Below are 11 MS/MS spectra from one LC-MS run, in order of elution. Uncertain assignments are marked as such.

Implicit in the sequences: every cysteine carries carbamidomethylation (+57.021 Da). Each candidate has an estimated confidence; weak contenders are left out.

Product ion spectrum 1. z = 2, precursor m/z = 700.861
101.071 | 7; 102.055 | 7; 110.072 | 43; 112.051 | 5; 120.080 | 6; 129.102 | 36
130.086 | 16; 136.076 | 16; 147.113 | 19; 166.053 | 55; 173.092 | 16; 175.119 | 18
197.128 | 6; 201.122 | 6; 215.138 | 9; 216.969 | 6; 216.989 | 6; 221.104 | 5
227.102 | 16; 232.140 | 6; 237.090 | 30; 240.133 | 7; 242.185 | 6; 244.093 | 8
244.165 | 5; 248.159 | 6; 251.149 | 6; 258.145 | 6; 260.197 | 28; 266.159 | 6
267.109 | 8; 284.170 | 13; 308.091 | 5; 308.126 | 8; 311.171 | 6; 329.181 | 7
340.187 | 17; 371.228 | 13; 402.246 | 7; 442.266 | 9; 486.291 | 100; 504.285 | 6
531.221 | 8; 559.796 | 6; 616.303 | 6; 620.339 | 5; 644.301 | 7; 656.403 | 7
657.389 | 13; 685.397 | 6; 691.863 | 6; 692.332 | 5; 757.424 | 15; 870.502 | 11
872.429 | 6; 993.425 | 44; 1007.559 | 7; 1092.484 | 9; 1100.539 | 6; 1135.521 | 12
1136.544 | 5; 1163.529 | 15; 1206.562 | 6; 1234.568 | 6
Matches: {"YTEHLSVSSLHK": "90%"}
Fragment matches:
mz,ion
102.055,imm. E
110.072,imm. H
129.102,y1-H2O
130.086,y1-NH3
136.076,imm. Y
147.113,y1
266.159,y2-H2O
284.170,y2
504.285,y9++
531.221,b4
559.796,y10-H2O++
616.303,a5
644.301,b5
691.863,precursor-H2O++
757.424,y7
870.502,y8
1007.559,y9

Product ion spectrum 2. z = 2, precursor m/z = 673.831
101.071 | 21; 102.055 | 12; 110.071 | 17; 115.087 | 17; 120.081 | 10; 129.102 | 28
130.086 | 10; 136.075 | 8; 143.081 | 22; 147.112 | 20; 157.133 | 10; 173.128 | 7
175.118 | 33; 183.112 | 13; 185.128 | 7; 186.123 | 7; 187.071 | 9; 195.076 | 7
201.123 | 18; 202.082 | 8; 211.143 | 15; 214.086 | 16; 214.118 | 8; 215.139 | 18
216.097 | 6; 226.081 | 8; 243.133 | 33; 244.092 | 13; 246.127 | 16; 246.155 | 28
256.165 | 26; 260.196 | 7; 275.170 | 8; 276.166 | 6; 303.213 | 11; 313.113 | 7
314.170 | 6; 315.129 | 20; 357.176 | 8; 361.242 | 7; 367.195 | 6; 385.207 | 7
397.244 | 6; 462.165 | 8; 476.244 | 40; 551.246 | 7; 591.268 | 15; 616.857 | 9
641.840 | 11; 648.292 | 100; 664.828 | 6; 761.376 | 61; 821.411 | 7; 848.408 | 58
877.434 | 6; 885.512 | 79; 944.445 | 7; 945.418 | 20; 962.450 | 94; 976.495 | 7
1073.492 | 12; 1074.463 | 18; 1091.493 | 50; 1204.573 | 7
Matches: {"AALENSLGDTEAR": "99%"}
Fragment matches:
mz,ion
102.055,imm. E
115.087,a2
143.081,b2
157.133,AL-CO internal
173.128,SL-CO internal
175.118,y1
183.112,SL-H2O internal
185.128,AL internal
201.123,SL internal
202.082,NS internal
215.139,LE-CO internal
216.097,EN-CO internal
226.081,EN-H2O internal
243.133,LE internal
244.092,EN internal
246.155,y2
256.165,b3
314.170,ALE internal
357.176,LEN internal
367.195,b4-H2O
385.207,b4
476.244,y4
591.268,y5
648.292,y6
664.828,precursor-H2O++
761.376,y7
848.408,y8
944.445,y9-H2O
945.418,y9-NH3
962.450,y9
1073.492,y10-H2O
1074.463,y10-NH3
1091.493,y10
1204.573,y11

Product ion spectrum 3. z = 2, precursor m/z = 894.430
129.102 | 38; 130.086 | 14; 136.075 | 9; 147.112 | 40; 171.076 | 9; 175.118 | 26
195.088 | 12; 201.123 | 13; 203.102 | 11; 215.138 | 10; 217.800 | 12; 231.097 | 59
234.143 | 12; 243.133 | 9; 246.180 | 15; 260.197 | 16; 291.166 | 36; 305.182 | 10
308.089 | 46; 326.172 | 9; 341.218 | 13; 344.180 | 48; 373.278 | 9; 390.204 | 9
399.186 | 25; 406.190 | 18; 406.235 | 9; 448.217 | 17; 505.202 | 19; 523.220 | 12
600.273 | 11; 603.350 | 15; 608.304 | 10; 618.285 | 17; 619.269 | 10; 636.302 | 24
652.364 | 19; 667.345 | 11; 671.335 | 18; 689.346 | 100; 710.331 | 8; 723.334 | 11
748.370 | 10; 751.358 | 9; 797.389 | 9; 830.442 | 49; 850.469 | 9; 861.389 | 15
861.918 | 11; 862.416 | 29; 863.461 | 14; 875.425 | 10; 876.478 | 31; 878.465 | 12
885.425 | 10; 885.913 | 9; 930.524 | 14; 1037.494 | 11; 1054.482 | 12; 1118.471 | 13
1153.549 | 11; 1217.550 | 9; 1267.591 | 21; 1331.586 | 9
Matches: {"TELINVEQSHM(+15.99)EDVK": "99%"}
Fragment matches:
mz,ion
129.102,y1-H2O
130.086,y1-NH3
147.112,y1
203.102,a2
231.097,b2
246.180,y2
326.172,b3-H2O
341.218,LIN internal
344.180,b3
600.273,y10-H2O++
619.269,y5-H2O
652.364,b6-H2O
885.425,precursor-H2O++
885.913,precursor-NH3++
1054.482,y9-CH4SO
1118.471,y9
1153.549,y10-CH4SO
1217.550,y10
1267.591,y11-CH4SO
1331.586,y11

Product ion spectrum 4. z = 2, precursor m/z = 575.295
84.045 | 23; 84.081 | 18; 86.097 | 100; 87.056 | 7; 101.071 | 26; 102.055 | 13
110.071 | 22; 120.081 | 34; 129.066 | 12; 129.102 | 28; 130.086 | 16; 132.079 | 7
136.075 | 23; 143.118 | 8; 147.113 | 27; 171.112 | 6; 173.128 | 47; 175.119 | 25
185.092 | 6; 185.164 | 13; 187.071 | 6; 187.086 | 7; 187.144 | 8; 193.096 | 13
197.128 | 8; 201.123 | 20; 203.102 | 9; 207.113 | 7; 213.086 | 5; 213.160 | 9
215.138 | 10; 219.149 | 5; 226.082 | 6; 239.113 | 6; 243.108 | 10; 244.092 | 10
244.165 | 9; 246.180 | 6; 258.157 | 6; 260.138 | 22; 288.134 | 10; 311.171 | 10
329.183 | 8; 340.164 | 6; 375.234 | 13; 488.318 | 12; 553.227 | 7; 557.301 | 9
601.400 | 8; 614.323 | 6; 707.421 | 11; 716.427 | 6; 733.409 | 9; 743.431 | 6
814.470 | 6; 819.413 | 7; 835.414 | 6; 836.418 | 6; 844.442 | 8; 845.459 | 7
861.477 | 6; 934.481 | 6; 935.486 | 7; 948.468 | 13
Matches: {"TNVGGERSTTK": "80%"}
Fragment matches:
mz,ion
84.045,imm. E-H2O
84.081,imm. K-NH3
87.056,imm. N
102.055,imm. E
129.102,y1-H2O
130.086,y1-NH3
147.113,y1
835.414,y8
836.418,y8 M+1
934.481,y9

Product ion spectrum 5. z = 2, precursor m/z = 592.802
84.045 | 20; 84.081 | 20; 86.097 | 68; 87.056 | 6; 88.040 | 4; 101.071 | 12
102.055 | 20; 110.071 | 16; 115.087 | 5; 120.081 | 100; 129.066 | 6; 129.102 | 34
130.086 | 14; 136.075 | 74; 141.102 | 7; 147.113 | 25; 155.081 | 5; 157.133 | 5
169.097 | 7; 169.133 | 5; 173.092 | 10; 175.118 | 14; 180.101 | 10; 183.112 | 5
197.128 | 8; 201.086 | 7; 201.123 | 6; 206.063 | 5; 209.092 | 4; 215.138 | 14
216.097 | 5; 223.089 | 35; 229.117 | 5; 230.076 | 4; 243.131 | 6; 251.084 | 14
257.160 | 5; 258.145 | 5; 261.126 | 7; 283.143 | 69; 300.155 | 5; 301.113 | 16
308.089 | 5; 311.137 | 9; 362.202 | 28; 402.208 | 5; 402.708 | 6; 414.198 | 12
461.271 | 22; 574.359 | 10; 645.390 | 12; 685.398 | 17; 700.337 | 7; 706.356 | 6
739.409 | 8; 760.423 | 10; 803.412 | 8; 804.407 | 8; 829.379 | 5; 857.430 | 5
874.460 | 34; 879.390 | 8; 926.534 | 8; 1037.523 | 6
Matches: {"FYNDAIVSQK": "99%"}
Fragment matches:
mz,ion
84.045,imm. Q-NH3
84.081,imm. K-NH3
86.097,imm. L/I
87.056,imm. N
88.040,imm. D
101.071,imm. Q
120.081,imm. F
129.102,y1-H2O
130.086,y1-NH3
136.075,imm. Y
147.113,y1
216.097,SQ internal
230.076,ND internal
257.160,y2-H2O
258.145,y2-NH3
283.143,a2
300.155,DAI internal
301.113,NDA internal
311.137,b2
362.202,y3
414.198,NDAI internal
461.271,y4
574.359,y5
645.390,y6
760.423,y7
857.430,y8-NH3
874.460,y8
1037.523,y9

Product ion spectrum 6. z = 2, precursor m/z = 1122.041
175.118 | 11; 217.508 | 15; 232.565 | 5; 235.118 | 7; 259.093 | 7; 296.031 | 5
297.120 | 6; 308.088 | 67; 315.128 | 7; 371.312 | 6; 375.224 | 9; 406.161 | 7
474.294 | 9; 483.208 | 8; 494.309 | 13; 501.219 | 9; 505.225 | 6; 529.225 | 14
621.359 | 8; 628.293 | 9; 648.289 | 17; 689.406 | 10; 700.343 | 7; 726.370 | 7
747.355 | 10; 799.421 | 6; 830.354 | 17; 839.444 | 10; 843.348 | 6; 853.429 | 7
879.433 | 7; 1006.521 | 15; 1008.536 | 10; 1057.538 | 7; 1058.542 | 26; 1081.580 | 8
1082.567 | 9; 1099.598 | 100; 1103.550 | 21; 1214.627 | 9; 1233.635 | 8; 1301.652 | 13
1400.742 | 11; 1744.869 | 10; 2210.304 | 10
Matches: {"EANPSSEQVSDPPSETTLLNK": "90%"}
Fragment matches:
mz,ion
297.120,b3-H2O
315.128,b3
529.225,PSSEQ internal
628.293,PSSEQV internal
689.406,y6
843.348,b8
1081.580,y10-H2O
1082.567,y10-NH3
1099.598,y10
1214.627,y11
1301.652,y12
1400.742,y13
1744.869,y16

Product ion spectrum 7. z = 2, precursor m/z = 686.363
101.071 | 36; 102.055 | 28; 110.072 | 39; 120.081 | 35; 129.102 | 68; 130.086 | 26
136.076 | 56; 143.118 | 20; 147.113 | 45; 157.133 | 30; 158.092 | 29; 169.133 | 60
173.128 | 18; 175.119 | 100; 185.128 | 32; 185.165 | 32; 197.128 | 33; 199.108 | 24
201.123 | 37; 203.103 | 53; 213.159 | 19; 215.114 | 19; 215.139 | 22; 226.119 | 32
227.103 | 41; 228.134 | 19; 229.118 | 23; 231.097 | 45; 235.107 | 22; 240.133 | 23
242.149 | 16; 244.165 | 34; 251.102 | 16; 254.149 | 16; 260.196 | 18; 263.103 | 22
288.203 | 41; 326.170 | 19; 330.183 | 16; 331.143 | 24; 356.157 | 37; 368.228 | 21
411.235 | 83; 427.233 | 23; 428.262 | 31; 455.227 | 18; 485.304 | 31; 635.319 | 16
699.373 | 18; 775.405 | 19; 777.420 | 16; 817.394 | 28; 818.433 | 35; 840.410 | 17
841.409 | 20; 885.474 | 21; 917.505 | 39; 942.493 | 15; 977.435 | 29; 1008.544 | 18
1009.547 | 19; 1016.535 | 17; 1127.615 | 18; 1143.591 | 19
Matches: {"EVPEVSQSIDIR": "99%"}
Fragment matches:
mz,ion
101.071,imm. Q
102.055,a1
158.092,y1-NH3
175.119,y1
201.123,a2
229.118,b2
288.203,y2
326.170,b3
818.433,y7
917.505,y8
1143.591,y10

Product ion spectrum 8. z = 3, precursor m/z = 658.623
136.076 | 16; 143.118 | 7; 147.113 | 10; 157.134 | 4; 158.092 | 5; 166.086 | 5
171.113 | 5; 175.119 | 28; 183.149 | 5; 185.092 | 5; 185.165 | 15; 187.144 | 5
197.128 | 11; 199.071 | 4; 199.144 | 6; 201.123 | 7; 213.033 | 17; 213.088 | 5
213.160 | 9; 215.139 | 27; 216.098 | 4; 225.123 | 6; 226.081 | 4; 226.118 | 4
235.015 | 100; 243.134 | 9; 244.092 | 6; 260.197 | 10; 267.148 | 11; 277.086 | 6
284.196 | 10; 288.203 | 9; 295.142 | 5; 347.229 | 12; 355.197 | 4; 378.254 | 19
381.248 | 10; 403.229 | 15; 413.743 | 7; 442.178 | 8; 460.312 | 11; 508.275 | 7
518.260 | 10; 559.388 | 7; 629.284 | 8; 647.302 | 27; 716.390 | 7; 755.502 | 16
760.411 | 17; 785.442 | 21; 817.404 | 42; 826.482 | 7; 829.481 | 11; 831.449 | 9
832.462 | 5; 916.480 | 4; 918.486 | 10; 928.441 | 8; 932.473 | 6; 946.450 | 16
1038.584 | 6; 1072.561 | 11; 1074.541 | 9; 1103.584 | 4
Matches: {"FFM(+15.99)ETNNQEGIEDLDR": "99%"}
Fragment matches:
mz,ion
158.092,y1-NH3
175.119,y1
267.148,a2
295.142,b2
403.229,y3
442.178,b3
518.260,y4
629.284,y5-H2O
647.302,y5
817.404,y7
928.441,y8-H2O
946.450,y8

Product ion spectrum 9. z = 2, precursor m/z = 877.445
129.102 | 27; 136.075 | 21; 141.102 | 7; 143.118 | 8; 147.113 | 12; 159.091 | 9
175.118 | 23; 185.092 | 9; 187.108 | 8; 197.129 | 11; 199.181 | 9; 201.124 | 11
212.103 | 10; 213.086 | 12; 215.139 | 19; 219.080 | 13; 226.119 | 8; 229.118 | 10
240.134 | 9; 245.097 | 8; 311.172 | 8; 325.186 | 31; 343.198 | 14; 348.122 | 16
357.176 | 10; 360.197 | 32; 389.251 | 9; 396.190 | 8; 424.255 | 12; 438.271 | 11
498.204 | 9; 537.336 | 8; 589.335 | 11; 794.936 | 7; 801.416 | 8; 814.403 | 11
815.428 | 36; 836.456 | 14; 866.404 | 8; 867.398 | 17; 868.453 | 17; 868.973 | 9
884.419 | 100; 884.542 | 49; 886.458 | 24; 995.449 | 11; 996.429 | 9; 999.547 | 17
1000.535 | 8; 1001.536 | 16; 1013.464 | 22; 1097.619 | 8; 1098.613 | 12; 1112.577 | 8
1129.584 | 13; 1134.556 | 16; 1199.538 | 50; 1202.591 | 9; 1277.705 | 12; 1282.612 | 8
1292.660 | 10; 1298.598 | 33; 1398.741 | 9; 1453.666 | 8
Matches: {"GALTIVWEPPTNDGGAR": "90%"}
Fragment matches:
mz,ion
159.091,imm. W
175.118,y1
325.186,b4-H2O
343.198,b4
360.197,y4
438.271,b5-H2O
537.336,b6-H2O
866.404,y9-H2O
867.398,y9-NH3
868.453,precursor-H2O++
884.419,y9
995.449,y10-H2O
996.429,y10-NH3
1013.464,y10
1199.538,y11
1298.598,y12

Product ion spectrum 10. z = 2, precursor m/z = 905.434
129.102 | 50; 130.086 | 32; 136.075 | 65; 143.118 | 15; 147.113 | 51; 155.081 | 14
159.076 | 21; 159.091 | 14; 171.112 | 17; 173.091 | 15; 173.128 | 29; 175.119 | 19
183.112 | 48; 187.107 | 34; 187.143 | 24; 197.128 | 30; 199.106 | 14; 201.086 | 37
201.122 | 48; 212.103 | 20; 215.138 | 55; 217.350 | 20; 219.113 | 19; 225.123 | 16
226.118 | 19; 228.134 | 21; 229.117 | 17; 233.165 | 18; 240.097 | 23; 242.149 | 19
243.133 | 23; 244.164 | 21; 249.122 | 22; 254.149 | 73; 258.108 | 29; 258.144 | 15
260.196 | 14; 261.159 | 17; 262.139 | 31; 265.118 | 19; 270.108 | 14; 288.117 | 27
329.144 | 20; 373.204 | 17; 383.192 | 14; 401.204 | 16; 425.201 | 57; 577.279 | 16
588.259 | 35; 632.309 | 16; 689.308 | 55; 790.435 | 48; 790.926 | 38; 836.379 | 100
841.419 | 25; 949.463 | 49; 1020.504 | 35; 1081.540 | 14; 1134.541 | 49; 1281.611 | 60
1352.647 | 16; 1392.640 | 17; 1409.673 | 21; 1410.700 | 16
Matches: {"LSAEQFNAIFTYYDK": "99%"}
Fragment matches:
mz,ion
129.102,y1-H2O
130.086,y1-NH3
136.075,imm. Y
147.113,y1
159.076,SA internal
173.091,AE-CO internal
173.128,a2
183.112,b2-H2O
201.086,AE internal
201.122,b2
233.165,IF-CO internal
240.097,EQ-H2O internal
244.164,a3
249.122,FT internal
254.149,b3-H2O
258.108,EQ internal
261.159,IF internal
262.139,y2
265.118,TY internal
270.108,SAE-H2O internal
288.117,SAE internal
329.144,AEQ internal
373.204,a4
383.192,b4-H2O
401.204,b4
425.201,y3
588.259,y4
632.309,y10-H2O++
689.308,y5
836.379,y6
949.463,y7
1020.504,y8
1134.541,y9
1281.611,y10
1392.640,y11-NH3
1409.673,y11

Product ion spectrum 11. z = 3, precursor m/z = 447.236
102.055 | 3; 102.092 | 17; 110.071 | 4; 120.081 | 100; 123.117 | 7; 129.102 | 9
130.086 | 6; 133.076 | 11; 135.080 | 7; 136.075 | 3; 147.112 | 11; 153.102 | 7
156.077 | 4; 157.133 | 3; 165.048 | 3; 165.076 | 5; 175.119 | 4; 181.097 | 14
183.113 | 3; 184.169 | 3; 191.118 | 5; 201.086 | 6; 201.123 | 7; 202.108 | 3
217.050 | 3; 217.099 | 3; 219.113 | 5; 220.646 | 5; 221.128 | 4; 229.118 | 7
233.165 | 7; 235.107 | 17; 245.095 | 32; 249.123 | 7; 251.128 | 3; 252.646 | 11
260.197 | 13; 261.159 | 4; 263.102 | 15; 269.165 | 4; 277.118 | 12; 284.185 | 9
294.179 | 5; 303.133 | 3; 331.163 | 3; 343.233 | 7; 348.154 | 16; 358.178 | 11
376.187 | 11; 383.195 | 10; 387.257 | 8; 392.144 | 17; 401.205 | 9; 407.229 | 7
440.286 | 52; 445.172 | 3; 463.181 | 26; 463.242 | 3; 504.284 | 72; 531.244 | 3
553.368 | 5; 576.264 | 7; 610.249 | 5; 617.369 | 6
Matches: {"IDFEAFLPM(+15.99)LK": "99%"}
Fragment matches:
mz,ion
102.055,imm. E
120.081,imm. F
129.102,y1-H2O
130.086,y1-NH3
147.112,y1
201.123,a2
220.646,y4-CH4SO++
229.118,b2
252.646,y4++
260.197,y2
343.233,y3-CH4SO
348.154,FEA internal
358.178,b3-H2O
376.187,b3
392.144,DFE internal
407.229,y3
440.286,y4-CH4SO
463.181,DFEA internal
504.284,y4
553.368,y5-CH4SO
576.264,b5
617.369,y5

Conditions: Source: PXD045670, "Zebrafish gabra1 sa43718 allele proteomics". The biological material was derived from Danio rerio. Experimental condition: material: whole brain homogenate. Enzymatic digestion was performed using trypsin. Measured on Q Exactive.